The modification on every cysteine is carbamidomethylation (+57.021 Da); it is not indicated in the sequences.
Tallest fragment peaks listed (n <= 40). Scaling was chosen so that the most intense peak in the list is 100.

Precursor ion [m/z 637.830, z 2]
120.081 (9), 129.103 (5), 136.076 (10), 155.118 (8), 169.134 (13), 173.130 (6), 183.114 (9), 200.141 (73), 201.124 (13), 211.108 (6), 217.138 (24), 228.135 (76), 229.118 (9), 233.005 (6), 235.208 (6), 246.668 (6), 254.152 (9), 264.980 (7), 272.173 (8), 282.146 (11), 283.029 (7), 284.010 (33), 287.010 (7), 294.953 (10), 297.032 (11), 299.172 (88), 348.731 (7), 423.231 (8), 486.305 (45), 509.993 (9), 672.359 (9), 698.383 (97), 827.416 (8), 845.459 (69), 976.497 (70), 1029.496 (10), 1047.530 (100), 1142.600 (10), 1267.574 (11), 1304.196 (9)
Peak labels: y2 at 272.173, y4 at 486.305, y6 at 698.383, y7 at 845.459, y7²⁺ at 423.231, y8 at 976.497, y9 at 1047.530, b2 at 228.135, b3 at 299.172, y10-H2O at 1142.600, b2-NH3 at 211.108, b3-NH3 at 282.146, a2 at 200.141, imm F at 120.081
ID: NLAMFPDTIPR
Confidence: 0.90
Theoretical neutral mass: 1273.6489 Da
Source protein: Ephrin type-A receptor 6 (EPHA6, Q9UF33)
Location: 213-223
Observed mass: 1273.645 Da
Residues whose order the peaks leave open: N1-L2, P6-D7, T8-I9, P10-R11

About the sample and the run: In terms of species, the sample is from Homo sapiens. Digestion of the proteins employed trypsin. Tandem mass spectra were obtained by HCD.